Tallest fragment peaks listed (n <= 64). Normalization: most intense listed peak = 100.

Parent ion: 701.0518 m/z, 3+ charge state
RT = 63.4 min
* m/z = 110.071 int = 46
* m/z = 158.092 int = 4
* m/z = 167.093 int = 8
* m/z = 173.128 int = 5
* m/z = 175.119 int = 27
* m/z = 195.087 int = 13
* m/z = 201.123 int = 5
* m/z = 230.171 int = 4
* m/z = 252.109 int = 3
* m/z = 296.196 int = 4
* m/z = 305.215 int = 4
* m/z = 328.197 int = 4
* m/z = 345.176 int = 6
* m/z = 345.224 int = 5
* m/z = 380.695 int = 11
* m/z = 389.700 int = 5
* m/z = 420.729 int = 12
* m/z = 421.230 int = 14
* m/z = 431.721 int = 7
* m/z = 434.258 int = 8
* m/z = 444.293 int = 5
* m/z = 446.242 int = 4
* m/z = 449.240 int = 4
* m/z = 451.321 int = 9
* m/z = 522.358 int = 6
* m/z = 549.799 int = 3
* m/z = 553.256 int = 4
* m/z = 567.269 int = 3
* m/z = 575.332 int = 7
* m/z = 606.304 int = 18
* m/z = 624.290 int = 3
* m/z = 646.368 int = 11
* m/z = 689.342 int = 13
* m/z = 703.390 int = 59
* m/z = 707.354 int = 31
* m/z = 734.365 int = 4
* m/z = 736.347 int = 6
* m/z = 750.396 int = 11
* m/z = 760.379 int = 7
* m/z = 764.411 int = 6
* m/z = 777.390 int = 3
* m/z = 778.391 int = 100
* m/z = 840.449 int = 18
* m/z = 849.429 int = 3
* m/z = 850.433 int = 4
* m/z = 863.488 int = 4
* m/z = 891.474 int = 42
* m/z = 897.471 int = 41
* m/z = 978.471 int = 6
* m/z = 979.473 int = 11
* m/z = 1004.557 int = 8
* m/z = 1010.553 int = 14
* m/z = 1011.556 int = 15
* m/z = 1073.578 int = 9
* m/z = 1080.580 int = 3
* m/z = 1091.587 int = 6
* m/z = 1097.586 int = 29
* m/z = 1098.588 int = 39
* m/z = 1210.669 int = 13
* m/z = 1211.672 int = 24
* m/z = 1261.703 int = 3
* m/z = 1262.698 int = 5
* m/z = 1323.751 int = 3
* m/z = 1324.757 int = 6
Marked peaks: y1 at 175.119 | y3 at 345.224 | y4 at 444.293 | y5 at 575.332 | y6 at 646.368 | y7 at 703.390 | y8 at 840.449 | y8++ at 420.729 | y9 at 897.471 | y9++ at 449.240 | y10 at 1010.553 | y11 at 1097.586 | y12 at 1210.669 | y13 at 1323.751 | b1 at 434.258 | b3 at 606.304 | b4 at 707.354 | b5 at 778.391 | b6 at 891.474 | b7 at 1004.557 | b8 at 1091.587 | b10 at 1261.703 | y1-NH3 at 158.092 | y3-NH3 at 328.197 | b4-H2O at 689.342 | b5-H2O at 760.379 | b8-H2O at 1073.578 | a5 at 750.396 | internal GH-CO at 167.093 | internal LS-CO at 173.128 | internal GH at 195.087 | internal LS at 201.123 | internal GHG at 252.109 | H immonium at 110.071 | intact tag at 305.215 | y10 13C at 1011.556 | y11 13C at 1098.588 | b10 13C at 1262.698
Leading candidate: [+304.2071]-EGDTAILSLGHGAMVAVR, very strong, 99%
Mods: a TMTpro tag on the N-terminus
Calculated mass: 2100.1322 Da
Mass error: +0.6 ppm
Matched intensity: 80%
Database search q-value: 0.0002
From protein: tRNA (adenine(58)-N(1))-methyltransferase catalytic subunit TRMT61A (TRMT61A, Q96FX7)
Location: 12-29
Observed mass: 2100.134 Da
Residues the ladder does not order: G2-D3, A16-V17

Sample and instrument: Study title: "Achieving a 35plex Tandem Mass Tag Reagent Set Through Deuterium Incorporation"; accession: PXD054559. Species: Homo sapiens. Recorded for this sample: material: cells. Digestion enzyme: trypsin. Spectra were acquired by HCD fragmentation.